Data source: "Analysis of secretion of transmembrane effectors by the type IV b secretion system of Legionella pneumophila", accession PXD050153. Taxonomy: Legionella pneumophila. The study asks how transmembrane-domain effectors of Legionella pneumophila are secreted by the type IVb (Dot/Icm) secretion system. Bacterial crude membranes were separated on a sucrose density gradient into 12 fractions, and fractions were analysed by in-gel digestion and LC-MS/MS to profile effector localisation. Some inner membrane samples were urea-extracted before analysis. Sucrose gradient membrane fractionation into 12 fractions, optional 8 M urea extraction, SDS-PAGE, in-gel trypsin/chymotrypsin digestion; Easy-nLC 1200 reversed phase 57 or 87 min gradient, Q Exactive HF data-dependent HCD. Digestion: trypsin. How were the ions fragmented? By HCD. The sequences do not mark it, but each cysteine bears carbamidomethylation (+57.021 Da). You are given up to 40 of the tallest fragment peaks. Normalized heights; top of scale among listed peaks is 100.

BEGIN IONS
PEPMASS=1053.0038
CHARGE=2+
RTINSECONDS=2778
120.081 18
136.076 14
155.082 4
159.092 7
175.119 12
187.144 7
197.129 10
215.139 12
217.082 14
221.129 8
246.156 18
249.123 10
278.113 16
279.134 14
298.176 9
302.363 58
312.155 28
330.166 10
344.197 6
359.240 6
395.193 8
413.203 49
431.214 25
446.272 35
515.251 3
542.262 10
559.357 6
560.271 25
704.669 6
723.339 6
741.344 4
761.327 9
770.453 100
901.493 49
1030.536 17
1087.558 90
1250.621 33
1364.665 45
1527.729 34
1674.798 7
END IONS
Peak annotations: y1 +R (175.119); y2 +A (246.156); y3 +I (359.240); y4 +S (446.272); y5 +I (559.357); y7 +PN (770.453); y8 +M (901.493); y9 +E (1030.536); y10 +G (1087.558); y11 +Y (1250.621); y12 +N (1364.665); y13 +Y (1527.729); y14 +F (1674.798); b2 +DT (217.082); b3 +L (330.166); b4 +T (431.214); b6 +FY (741.344); b3-H2O (312.155); b4-H2O (413.203); b5-H2O (560.271); b6-H2O (723.339); internal TL-CO (187.144); internal TL-H2O (197.129); internal TL (215.139); internal TF-CO (221.129); internal TF (249.123); internal YN (278.113); imm F (120.081); imm Y (136.076)
Matches:
1) DTLTFYNYGEMPNISIAR	very high
Chemical formula: C94H141N23O30S
Calculated mass: 2103.9935 Da
Error: -0.2 ppm
Share of listed intensity explained: 84%
Backbone bonds with an ion: 15 of 17
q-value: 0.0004
From protein: Tetratricopeptide repeat domain 8 (lpg0765, Q5ZXG6)
Protein positions: 525-542
Taxon: Legionella pneumophila
Neutral mass: 2103.993 Da